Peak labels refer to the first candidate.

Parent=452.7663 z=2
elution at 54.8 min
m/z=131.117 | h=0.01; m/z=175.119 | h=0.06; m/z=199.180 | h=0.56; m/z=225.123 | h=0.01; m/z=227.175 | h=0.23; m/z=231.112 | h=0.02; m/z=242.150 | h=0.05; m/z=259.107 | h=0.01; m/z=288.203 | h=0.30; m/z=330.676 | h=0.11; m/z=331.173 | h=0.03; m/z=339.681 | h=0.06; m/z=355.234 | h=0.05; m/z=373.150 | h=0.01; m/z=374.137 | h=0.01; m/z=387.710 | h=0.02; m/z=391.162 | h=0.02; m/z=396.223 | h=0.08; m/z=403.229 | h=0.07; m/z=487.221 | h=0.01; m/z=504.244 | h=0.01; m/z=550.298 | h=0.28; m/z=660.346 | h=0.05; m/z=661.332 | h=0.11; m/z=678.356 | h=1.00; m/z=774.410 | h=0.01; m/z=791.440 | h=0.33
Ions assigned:
ion	m/z
y5	678.356
a2	199.180
y6	791.440
y2	288.203
y4	550.298
b2	227.175
y5-H2O(2+)	330.676
y5-NH3	661.332
y6(2+)	396.223
y3	403.229
y1	175.119
y5(2+)	339.681
b3	355.234
internal LQ	242.150
y5-H2O	660.346
y6-NH3(2+)	387.710
internal QFD	391.162
y6-NH3	774.410
internal LQFD	504.244
Likeliest peptide: ILQFDIR
P(correct): 99%
Could also be: -
Modifications: none
Chemical formula: C42H69N11O11
Calculated mass: 903.5178 Da
Precursor mass error: +0.3 ppm
Intensity explained: 97%
Cleavages seen: 6 of 6
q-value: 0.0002
Source protein: Pre-mRNA-processing factor 17 (prp17, O43071)
Species: Schizosaccharomyces pombe

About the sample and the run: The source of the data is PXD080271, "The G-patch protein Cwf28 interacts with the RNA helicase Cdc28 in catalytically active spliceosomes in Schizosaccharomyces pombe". Biological source: Schizosaccharomyces pombe. Sample details: strain: h- cwf28-TAP::KanMX4; genotype: Cwf28 C-terminally TAP-tagged; material: tandem affinity purification eluate from cells; treatment: bait: Cwf28-TAP; medium: YE + 5S, 32 °C; extract: tandem affinity purification, tryptic digest. Enzyme: trypsin. Tandem mass spectra were obtained on LTQ Orbitrap Elite by means of HCD fragmentation.